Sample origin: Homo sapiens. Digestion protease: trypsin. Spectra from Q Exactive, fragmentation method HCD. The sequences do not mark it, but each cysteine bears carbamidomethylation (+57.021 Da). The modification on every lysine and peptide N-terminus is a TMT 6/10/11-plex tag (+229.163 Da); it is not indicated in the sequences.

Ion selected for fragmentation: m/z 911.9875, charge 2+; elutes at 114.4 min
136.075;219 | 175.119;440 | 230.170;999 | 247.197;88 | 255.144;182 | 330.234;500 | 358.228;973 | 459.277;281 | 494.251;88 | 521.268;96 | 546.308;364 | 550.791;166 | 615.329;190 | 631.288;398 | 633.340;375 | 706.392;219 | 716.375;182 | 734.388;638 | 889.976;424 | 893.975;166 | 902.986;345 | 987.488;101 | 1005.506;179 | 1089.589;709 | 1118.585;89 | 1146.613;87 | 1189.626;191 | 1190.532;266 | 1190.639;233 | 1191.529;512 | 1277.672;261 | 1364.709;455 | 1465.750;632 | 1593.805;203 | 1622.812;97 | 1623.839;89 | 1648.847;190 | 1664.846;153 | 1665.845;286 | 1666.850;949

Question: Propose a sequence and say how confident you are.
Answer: QTSSTPSSLALTSASR
Probability correct: 0.99
Close rivals: nothing close

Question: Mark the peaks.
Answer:
y(1)+	175.119
tag ion	230.170
a(1)+	330.234
b(1)+	358.228
b(2)+	459.277
y(5)+	521.268
b(3)+	546.308
b(4)-H2O+	615.329
b(4)+	633.340
a(5)+	706.392
b(5)-H2O+	716.375
b(5)+	734.388
precursor-H2O++	902.986
b(8)-H2O+	987.488
b(8)+	1005.506
y(11)+	1089.589
b(9)+	1118.585
b(10)+	1189.626
y(12)+	1190.639
y(13)+	1277.672
y(14)+	1364.709
y(15)+	1465.750
b(15)+	1648.847

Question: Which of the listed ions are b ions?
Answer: b1, b2, b3, b4, b5, b8, b9, b10 and b15.